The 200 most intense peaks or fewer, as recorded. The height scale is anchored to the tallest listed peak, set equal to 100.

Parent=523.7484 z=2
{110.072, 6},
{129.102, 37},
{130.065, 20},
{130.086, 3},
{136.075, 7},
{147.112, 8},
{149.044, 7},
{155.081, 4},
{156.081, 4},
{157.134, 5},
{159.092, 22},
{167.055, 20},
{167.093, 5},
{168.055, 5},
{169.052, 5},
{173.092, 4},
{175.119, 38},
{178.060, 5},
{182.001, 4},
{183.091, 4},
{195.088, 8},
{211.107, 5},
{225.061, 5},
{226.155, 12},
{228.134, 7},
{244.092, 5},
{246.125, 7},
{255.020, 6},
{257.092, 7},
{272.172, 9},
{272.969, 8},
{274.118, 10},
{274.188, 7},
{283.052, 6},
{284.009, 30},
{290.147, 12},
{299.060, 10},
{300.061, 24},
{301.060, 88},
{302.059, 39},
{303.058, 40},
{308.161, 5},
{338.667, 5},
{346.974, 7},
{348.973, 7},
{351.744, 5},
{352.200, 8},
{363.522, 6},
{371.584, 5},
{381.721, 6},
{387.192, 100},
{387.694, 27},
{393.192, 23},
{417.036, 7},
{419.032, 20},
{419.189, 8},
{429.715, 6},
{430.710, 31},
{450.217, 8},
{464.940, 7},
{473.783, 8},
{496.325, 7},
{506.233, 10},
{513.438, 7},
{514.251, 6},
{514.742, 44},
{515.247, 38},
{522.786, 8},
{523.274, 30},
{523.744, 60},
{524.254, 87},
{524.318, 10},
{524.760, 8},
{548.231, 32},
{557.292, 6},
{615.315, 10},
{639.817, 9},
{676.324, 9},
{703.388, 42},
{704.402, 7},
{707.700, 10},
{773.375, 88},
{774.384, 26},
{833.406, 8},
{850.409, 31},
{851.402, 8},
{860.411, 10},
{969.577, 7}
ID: WSPKEEDR (99%)
PTMs: none
Chemical formula: C45H67N13O16
Theoretical neutral mass: 1045.4829 Da
Protein's organism: Homo sapiens
Measured neutral mass: 1045.482 Da
Residues whose order the peaks leave open: none
Fragment ions: 175.119 [y(1)] | 290.147 [y(2)] | 419.189 [y(3)] | 548.231 [y(4)] | 676.324 [y(5)] | 338.667 [y(5)++] | 773.375 [y(6)] | 387.192 [y(6)++] | 860.411 [y(7)] | 430.710 [y(7)++] | 274.118 [b(2)] | 246.125 [a(2)] | 514.742 [parent-H2O++] | 159.092 [imm(W)] | 387.694 [y(6)++ isotope] | 515.247 [parent-H2O++ isotope] | 774.384 [y(6) isotope]

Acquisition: The sample comes from Homo sapiens. Precursors were fragmented using HCD.